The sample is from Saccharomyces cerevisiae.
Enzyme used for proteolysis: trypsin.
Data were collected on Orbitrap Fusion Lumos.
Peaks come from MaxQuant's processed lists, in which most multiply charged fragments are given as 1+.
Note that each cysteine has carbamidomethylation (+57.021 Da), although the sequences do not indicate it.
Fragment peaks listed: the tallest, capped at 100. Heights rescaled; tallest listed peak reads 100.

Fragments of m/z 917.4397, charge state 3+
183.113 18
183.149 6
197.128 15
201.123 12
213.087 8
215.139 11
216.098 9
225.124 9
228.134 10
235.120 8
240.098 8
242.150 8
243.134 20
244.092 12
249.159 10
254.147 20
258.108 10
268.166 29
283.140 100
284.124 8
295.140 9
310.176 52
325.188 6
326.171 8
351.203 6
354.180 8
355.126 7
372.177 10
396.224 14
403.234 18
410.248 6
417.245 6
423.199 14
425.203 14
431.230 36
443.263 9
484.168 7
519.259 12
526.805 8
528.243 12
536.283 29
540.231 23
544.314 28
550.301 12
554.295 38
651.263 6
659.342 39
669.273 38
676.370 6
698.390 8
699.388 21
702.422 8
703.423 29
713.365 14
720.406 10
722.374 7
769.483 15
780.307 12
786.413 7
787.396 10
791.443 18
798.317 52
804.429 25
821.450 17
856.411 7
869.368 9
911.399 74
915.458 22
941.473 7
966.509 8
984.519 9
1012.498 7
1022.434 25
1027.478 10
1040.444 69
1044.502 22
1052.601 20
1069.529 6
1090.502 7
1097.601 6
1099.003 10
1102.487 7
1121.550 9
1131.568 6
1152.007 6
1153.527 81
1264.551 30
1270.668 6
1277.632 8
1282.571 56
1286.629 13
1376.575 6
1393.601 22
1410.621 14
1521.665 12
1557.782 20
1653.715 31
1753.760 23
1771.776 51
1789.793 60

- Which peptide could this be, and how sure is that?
  LSAPGQPGLYIDQQELELEEDDYK
Confidence: 0.99

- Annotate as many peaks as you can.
  183.113: b2-H2O+, 201.123: b2+, 215.139: EL-CO internal, 216.098: DQ-CO internal, 225.124: EL-H2O internal, 240.098: QE-H2O internal, 243.134: EL internal, 244.092: DQ internal, 254.147: b3-H2O+, 258.108: QE internal, 268.166: PGL internal, 283.140: PGQ internal, 310.176: y2+, 351.203: b4-H2O+, 354.180: APGQ internal, 372.177: ELE internal, 396.224: QPGL internal, 425.203: y3+, 431.230: PGLY internal, 536.283: b6-H2O+, 540.231: y4+, 544.314: PGLYI internal, 550.301: PGQPGL internal, 554.295: b6+, 651.263: y5-H2O+, 659.342: PGLYID internal, 669.273: y5+, 780.307: y6-H2O+, 798.317: y6+, 804.429: b9-NH3+, 821.450: b9+, 911.399: y7+, 966.509: b10-H2O+, 984.519: b10+, 1022.434: y8-H2O+, 1040.444: y8+, 1090.502: y18-NH3++, 1097.601: b11+, 1153.527: y9+, 1264.551: y10-H2O+, 1282.571: y10+, 1393.601: y11-NH3+, 1410.621: y11+, 1521.665: y12-NH3+, 1653.715: y13+

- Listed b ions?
  b2, b6, b9, b10 and b11.

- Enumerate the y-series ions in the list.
  y2, y3, y4, y5, y6, y7, y8, y9, y10, y11 and y13.

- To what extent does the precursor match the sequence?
  Expected m/z 917.4396; deviation +0.1 ppm.

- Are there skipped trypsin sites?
  There are none.